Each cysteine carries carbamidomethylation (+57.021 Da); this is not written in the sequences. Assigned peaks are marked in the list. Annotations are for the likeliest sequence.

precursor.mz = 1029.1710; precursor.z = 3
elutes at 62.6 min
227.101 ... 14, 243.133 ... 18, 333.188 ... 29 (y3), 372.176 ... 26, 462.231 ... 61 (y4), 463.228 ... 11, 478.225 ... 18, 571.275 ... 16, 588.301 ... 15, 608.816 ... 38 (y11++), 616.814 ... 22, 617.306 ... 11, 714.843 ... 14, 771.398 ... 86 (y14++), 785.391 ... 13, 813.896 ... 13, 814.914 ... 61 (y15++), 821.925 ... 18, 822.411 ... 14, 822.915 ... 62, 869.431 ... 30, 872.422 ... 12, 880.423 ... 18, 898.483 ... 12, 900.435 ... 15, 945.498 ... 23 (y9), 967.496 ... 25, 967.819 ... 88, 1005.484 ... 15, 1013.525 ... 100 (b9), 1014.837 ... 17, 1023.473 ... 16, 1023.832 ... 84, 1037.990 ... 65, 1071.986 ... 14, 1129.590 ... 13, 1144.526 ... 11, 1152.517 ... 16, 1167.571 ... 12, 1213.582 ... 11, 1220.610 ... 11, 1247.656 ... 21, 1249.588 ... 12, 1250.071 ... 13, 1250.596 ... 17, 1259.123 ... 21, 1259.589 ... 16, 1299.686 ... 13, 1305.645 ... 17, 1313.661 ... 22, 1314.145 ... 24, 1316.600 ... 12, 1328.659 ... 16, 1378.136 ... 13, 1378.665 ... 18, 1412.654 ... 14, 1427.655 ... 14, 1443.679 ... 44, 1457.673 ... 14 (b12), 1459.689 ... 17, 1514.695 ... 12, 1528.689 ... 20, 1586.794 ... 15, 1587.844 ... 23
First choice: GELRDTILDWED(+14.02)SLPDRDLALADEASR
Certainty: 0.15
Other candidates: GELRDTILDWE(+14.02)DSLPDRDLALADEASR (0.10); GELRDTILDWEDSLPD(+14.02)RDLALADEASR (0.10)
Same sequence; the site is what is uncertain.
Precursor neutral mass: 3084.491 Da

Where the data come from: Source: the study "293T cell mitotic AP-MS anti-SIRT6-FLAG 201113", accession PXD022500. Taxon: Homo sapiens. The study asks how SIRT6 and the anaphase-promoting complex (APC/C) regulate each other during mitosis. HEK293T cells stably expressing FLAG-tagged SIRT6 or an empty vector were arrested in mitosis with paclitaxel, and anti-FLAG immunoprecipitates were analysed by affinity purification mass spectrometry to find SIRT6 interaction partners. Conditions of this sample: strain: HEK293T; material: cells; treatment: paclitaxel (mitotic arrest); time: mitosis; medium: DMEM with 10% fetal bovine serum; extract: anti-FLAG immunoprecipitation, in-gel digest. The proteins had been digested by trypsin. Instrument: Q Exactive HF, HCD.